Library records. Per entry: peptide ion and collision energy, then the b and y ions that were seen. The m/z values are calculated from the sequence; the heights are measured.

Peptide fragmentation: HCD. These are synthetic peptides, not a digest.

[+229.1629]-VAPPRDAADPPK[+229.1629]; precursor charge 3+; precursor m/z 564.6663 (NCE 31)
285.694 20 y3^2+
329.239 20 b1
376.276 110 y1
400.276 20 b2
433.258 20 b6^2+
473.328 30 y2
561.809 999 b9^2+
570.381 420 y3
682.380 10 y11^2+
1122.610 20 b9

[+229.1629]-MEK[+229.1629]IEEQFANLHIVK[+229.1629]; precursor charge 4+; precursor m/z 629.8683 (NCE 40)
361.211 40 b1
363.247 130 y4^2+
376.276 539 y1
424.259 90 b3^2+
475.344 999 y2
480.801 130 b4^2+
490.253 50 b2
545.323 290 b5^2+
588.428 679 y3
609.844 370 b6^2+
643.682 20 b12^3+
673.873 939 b7^2+
725.487 200 y4
747.407 539 b8^2+
782.926 529 b9^2+
838.571 20 y5
839.947 819 b10^2+
847.511 20 b3
896.489 130 b11^2+
960.595 20 b4
1089.638 20 b5
1218.680 30 b6
1346.739 20 b7
1493.807 10 b8

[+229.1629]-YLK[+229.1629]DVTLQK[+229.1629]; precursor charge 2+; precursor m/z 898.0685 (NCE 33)
376.276 849 y1
393.234 500 b1
489.805 200 b4^2+
504.334 519 y2
506.318 280 b2
539.339 70 b5^2+
589.863 70 b6^2+
617.418 330 y3
645.413 160 y7^2+
646.405 110 b7^2+
701.955 470 y8^2+
710.434 250 b8^2+
718.466 410 y4
817.534 919 y5
863.576 360 b3
932.561 440 y6
978.602 999 b4
1077.671 240 b5
1178.719 190 b6
1289.819 170 y7
1291.803 210 b7
1402.903 130 y8
1419.861 220 b8

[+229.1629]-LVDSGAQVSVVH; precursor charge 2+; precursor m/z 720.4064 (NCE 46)
156.077 999 y1
255.145 130 y2
343.254 300 b1
354.214 10 y3
441.246 10 y4
442.323 210 b2
557.350 559 b3
644.382 200 b4
701.403 909 b5
772.440 539 b6
900.499 470 b7
999.567 70 b8
1086.599 40 b9

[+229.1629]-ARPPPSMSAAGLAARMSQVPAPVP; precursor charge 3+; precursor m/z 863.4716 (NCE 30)
116.071 234 y1
312.192 181 y3
383.229 21 y4
457.308 53 b2
480.282 159 y5
527.289 32 b8^2+
562.808 64 b9^2+
579.350 21 y6
598.326 74 b10^2+
626.837 85 b11^2+
683.379 53 b12^2+
718.898 64 b13^2+
754.416 53 b14^2+
832.467 32 b15^2+
1005.532 223 b18^2+
1055.067 872 b19^2+
1103.593 21 b20^2+
1139.111 999 b21^2+
1223.656 191 y12
1237.172 287 b23^2+

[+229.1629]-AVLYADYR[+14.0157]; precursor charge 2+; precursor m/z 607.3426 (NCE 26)
189.135 30 y1
301.207 30 b1
352.198 999 y2
400.276 40 b2
513.360 40 b3
676.423 30 b4
701.325 20 y5
747.460 20 b5
814.409 30 y6
862.487 909 b6
913.478 30 y7
1025.551 20 b7

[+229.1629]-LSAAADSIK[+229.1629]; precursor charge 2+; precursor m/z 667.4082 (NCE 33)
343.254 589 b1
376.276 480 y1
430.286 300 b2
489.360 130 y2
501.323 280 b3
572.361 280 b4
576.392 999 y3
643.398 110 b5
691.419 210 y4
758.425 889 b6
762.456 180 y5
833.493 210 y6
845.457 120 b7
904.530 240 y7
958.541 160 b8
991.562 619 y8

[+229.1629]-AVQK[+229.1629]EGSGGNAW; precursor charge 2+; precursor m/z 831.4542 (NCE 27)
205.097 20 y1
276.134 20 y2
301.207 100 b1
400.276 80 b2
528.334 50 b3
536.332 30 b6^2+
579.848 80 b7^2+
608.359 70 b8^2+
636.869 80 b9^2+
648.274 20 y7
681.354 10 y11^2+
693.891 609 b10^2+
729.409 999 b11^2+
777.316 10 y8
885.592 30 b4
1014.635 60 b5
1071.656 20 b6
1134.574 60 y9
1215.710 10 b8
1262.633 60 y10
1272.731 20 b9
1361.701 70 y11
1386.774 10 b10

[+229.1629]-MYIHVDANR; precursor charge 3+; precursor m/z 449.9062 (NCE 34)
175.119 210 y1
289.162 30 y2
356.180 300 y6^2+
360.199 539 y3
361.211 340 b1
387.712 330 b4^2+
437.246 30 b5^2+
475.226 779 y4
494.254 20 y8^2+
494.760 150 b6^2+
524.274 949 b2
530.278 20 b7^2+
574.294 809 y5
587.300 20 b8^2+
637.358 999 b3
711.353 190 y6
774.417 60 b4
824.437 20 y7

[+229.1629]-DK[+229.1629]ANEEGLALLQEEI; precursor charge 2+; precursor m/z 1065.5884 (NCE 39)
132.102 40 y1
345.197 60 b1
601.825 719 b7^2+
658.367 789 b8^2+
693.885 999 b9^2+
702.455 30 b2
750.427 190 b10^2+
773.492 20 b3
806.969 30 b11^2+
870.998 10 b12^2+
887.535 40 b4
1016.578 30 b5
1145.620 40 b6
1202.642 70 b7
1315.726 70 b8
1386.763 70 b9
1499.847 30 b10

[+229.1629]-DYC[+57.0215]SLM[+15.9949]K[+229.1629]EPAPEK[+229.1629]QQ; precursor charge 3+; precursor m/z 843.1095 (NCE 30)
147.076 122 y1
275.135 33 y2
345.197 555 b1
429.748 189 y5^2+
465.266 22 y6^2+
508.260 122 b2
513.793 122 y7^2+
632.393 233 y3
668.291 89 b3
686.854 178 b7^2+
751.375 999 b8^2+
755.323 155 b4
756.943 189 y9^2+
761.435 55 y4
799.902 89 b9^2+
830.461 89 y10^2+
835.420 433 b10^2+
858.488 855 y5
868.407 155 b5
929.525 100 y6
930.519 78 y12^2+
948.468 55 b12^2+
1010.534 55 y13^2+
1026.578 866 y7
1092.066 122 y14^2+
1155.621 377 y8